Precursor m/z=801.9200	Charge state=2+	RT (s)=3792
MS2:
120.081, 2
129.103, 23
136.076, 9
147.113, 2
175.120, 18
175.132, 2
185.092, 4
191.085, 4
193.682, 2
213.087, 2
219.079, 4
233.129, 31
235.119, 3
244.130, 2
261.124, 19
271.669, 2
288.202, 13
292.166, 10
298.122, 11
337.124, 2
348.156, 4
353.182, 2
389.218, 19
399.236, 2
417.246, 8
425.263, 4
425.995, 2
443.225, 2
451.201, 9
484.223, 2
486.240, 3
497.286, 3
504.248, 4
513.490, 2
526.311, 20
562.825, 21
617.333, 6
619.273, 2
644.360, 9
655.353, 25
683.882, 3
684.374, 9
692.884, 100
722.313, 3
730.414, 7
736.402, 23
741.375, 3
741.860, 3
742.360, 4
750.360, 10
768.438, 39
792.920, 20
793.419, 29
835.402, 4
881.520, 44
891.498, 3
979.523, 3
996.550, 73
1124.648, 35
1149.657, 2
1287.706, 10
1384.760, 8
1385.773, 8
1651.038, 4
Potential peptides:
1) MSPYKDILETHLR: 99%
Calculated monoisotopic mass: 1601.8236 Da
Share of listed intensity explained: 86%
Precursor neutral mass: 1601.825 Da
Annotated peaks: Imm-Y (136.08); y1 (175.12); int. SP (185.09); a2 (191.09); b2 (219.08); int. PY-CO (233.13); int. KD (244.13); int. PY (261.12); y2 (288.20); int. YK (292.17); b3-H2O (298.12); int. SPY (348.16); int. PYK (389.22); y3 (425.26); int. PYKD (504.25); y4 (526.31); y9^2 (562.83); int. PYKDI (617.33); y10^2 (644.36); y5 (655.35); y11-H2O^2 (683.88); y11-NH3^2 (684.37); y11^2 (692.88); b6 (722.31); int. PYKDIL (730.41); y12^2 (736.40); y6 (768.44); precursor-H2O^2 (792.92); precursor-H2O^2+i (793.42); b7 (835.40); y7 (881.52); y8-NH3 (979.52); y8 (996.55); y9 (1124.65); y10 (1287.71); y11 (1384.76); y11+i (1385.77)

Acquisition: Material from Homo sapiens was analysed. The sample: treatment: SP1 motif DNA; method: label-free; digestion: trypsin and LysC. Digestion: trypsin. Fragmentation method: HCD.